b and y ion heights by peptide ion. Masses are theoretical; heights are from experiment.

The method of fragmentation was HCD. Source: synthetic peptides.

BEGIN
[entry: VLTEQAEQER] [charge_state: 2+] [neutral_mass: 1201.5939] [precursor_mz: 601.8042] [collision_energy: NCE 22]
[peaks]
175.1190 [80][y1]  213.1598 [779][b2]  304.1616 [100][y2]  314.2074 [230][b3]  380.6828 [60][y6²⁺]
432.2201 [150][y3]  443.2500 [120][b4]  445.2041 [30][y7²⁺]  495.7280 [999][y8²⁺]  552.2700 [280][y9²⁺]
561.2627 [280][y4]  571.3086 [150][b5]  632.2998 [450][y5]  642.3457 [100][b6]  760.3584 [380][y6]
771.3883 [50][b7]  889.4010 [250][y7]  899.4469 [30][b8]  990.4487 [919][y8]  1028.4895 [30][b9]
1103.5327 [40][y9]
END

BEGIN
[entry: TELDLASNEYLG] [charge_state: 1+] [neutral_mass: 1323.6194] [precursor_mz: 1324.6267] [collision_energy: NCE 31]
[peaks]
231.0975 [719][b2]  344.1816 [210][b3]  459.2086 [999][b4]  572.2926 [280][b5]  643.3297 [440][b6]
730.3618 [160][b7]  973.4473 [709][b9]
END

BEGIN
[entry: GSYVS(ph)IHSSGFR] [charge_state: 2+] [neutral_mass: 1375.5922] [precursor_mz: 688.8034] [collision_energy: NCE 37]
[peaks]
145.0608 [120][b2]  175.1190 [999][y1]  308.1241 [519][b3]  322.1874 [110][y2]  345.6695 [230][y6²⁺]
379.2088 [380][y3]  407.1925 [210][b4]  466.2408 [799][y4]  485.7108 [120][y8²⁺]  553.2729 [290][y5]
690.3318 [330][y6]  803.4158 [170][y7]  970.4142 [160][y8]
END